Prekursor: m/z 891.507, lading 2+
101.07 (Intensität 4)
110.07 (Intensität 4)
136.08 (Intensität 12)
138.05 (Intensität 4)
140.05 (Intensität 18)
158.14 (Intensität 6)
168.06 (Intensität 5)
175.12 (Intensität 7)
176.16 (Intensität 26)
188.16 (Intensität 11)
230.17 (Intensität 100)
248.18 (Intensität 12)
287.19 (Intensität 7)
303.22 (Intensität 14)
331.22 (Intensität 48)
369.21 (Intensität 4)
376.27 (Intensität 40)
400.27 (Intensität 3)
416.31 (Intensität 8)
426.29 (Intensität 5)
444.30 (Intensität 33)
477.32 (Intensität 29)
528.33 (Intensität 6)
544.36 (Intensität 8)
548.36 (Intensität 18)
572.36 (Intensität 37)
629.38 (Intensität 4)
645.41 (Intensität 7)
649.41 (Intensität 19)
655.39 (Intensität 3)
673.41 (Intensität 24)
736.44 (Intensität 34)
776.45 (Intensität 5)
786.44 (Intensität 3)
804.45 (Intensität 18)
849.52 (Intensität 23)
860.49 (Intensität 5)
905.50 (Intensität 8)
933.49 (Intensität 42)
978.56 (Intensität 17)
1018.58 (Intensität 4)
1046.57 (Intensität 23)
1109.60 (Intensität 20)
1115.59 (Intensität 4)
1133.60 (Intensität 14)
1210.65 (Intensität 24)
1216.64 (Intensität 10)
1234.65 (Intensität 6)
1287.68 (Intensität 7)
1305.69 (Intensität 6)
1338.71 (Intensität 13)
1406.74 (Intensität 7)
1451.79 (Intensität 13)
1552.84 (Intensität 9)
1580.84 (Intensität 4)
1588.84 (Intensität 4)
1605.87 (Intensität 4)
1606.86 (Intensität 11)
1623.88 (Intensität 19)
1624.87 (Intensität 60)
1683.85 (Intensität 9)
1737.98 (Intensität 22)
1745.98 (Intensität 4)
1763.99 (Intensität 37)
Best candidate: (+229.16)-TLQTMELSTATK(+229.16) (confidence 99%)
PTMs: a TMT 6/10/11-plex tag on the N-terminus and a TMT 6/10/11-plex tag on K12 | Molecular formula: C71[13C]8H138N16[15N]2O25S | Calculated mass: 1781.0010 Da | Intensity explained: 69% | Bond coverage: 11 of 11 | Neutral mass: 1780.999 Da
Fragment annotation: y1 (376.27), y2 (477.32), y3 (548.36), y4 (649.41), y5 (736.44), y6 (849.52), y7 (978.56), y8 (1109.60), y9 (1210.65), y10 (1338.71), y11 (1451.79), b1 (331.22), b2 (444.30), b3 (572.36), b4 (673.41), b5 (804.45), b6 (933.49), b7 (1046.57), b8 (1133.60), b9 (1234.65), b10 (1305.69), b11 (1406.74), b2-18 (426.29), b4-18 (655.39), b5-18 (786.44), b8-18 (1115.59), b9-18 (1216.64), b10-18 (1287.68), a1 (303.22), a2 (416.31), a3 (544.36), a4 (645.41), a5 (776.45), a6 (905.50), a7 (1018.58), Q immonium (101.07), intact tag (230.17)

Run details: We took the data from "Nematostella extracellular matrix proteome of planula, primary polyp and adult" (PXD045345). Sample species: Nematostella vectensis. Sample details: material: decellularized mesoglea (extracellular matrix). The digesting enzyme was trypsin. The measurements were made on Q Exactive.